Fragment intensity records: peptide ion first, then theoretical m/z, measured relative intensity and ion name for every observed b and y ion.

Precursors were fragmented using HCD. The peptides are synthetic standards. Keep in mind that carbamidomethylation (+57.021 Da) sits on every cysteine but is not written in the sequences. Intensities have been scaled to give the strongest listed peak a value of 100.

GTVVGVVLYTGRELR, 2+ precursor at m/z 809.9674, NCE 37
159.076 = 14 <b2>; 175.119 = 72 <y1>; 258.145 = 29 <b3>; 288.203 = 100 <y2>; 357.213 = 13 <b4>; 414.235 = 27 <b5>;
417.246 = 10 <y3>; 447.743 = 3 <y7++>; 504.285 = 8 <y8++>; 513.303 = 18 <b6>; 553.819 = 14 <y9++>; 603.354 = 6 <y10++>;
612.372 = 2 <b7>; 630.368 = 10 <y5>; 631.864 = 23 <y11++>; 681.399 = 39 <y12++>; 730.933 = 16 <y13++>; 731.416 = 22 <y6>;
781.457 = 6 <y14++>; 894.479 = 23 <y7>; 1007.563 = 33 <y8>; 1046.588 = 15 <b11>; 1106.632 = 55 <y9>; 1202.689 = 31 <b12>;
1205.700 = 14 <y10>; 1262.722 = 45 <y11>; 1331.732 = 28 <b13>; 1361.790 = 12 <y12>; 1444.816 = 11 <b14>

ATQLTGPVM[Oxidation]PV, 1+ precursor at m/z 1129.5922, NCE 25
215.139 = 4 <y2>; 301.151 = 5 <b3>; 362.174 = 27 <y3>; 414.235 = 6 <b4>; 461.243 = 1 <y4>; 515.282 = 13 <b5>;
558.296 = 64 <y5>; 572.304 = 11 <b6>; 615.317 = 100 <y6>; 669.357 = 3 <b7>; 716.365 = 39 <y7>; 768.425 = 35 <b8>;
829.449 = 12 <y8>; 915.460 = 78 <b9>; 957.507 = 5 <y9>; 1012.513 = 2 <b10>; 1058.555 = 1 <y10>

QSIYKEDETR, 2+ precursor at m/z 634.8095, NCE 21
175.119 = 4 <y1>; 216.098 = 21 <b2>; 276.167 = 100 <y2>; 329.182 = 29 <b3>; 405.209 = 35 <y3>; 470.722 = 10 <y7++>;
492.245 = 12 <b4>; 520.236 = 12 <y4>; 527.264 = 26 <y8++>; 570.780 = 32 <y9++>; 649.279 = 48 <y5>; 777.374 = 35 <y6>;
864.410 = 19 <b7>; 940.437 = 62 <y7>; 993.452 = 40 <b8>; 1053.521 = 18 <y8>; 1094.500 = 5 <b9>; 1140.553 = 6 <y9>

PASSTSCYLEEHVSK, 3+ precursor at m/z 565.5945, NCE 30
147.113 = 21 <y1>; 169.097 = 66 <b2>; 234.145 = 40 <y2>; 235.640 = 3 <y4++>; 256.129 = 16 <b3>; 300.161 = 2 <y5++>;
333.213 = 17 <y3>; 343.161 = 8 <b4>; 364.682 = 5 <y6++>; 421.224 = 16 <y7++>; 444.209 = 11 <b5>; 470.272 = 29 <y4>;
502.756 = 11 <y8++>; 531.241 = 11 <b6>; 582.771 = 9 <y9++>; 599.315 = 38 <y5>; 626.287 = 14 <y10++>; 676.811 = 11 <y11++>;
681.785 = 10 <b12++>; 691.272 = 29 <b7>; 720.327 = 13 <y12++>; 728.357 = 100 <y6>; 731.319 = 4 <b13++>; 763.843 = 34 <y13++>;
774.835 = 3 <b14++>; 799.362 = 23 <y14++>; 841.441 = 67 <y7>; 854.335 = 18 <b8>; 967.419 = 3 <b9>; 1004.505 = 32 <y8>;
1096.462 = 3 <b10>; 1164.535 = 10 <y9>; 1225.504 = 3 <b11>; 1251.567 = 9 <y10>; 1352.615 = 3 <y11>

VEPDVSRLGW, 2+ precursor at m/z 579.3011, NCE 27
205.097 = 4 <y1>; 229.118 = 13 <b2>; 262.119 = 1 <y2>; 375.203 = 1 <y3>; 441.198 = 1 <b4>; 465.246 = 100 <y8++>;
529.767 = 1 <y9++>; 531.304 = 1 <y4>; 540.266 = 1 <b5>; 618.336 = 6 <y5>; 717.404 = 8 <y6>; 783.400 = 1 <b7>;
832.431 = 7 <y7>; 896.484 = 1 <b8>; 929.484 = 35 <y8>; 1058.526 = 1 <y9>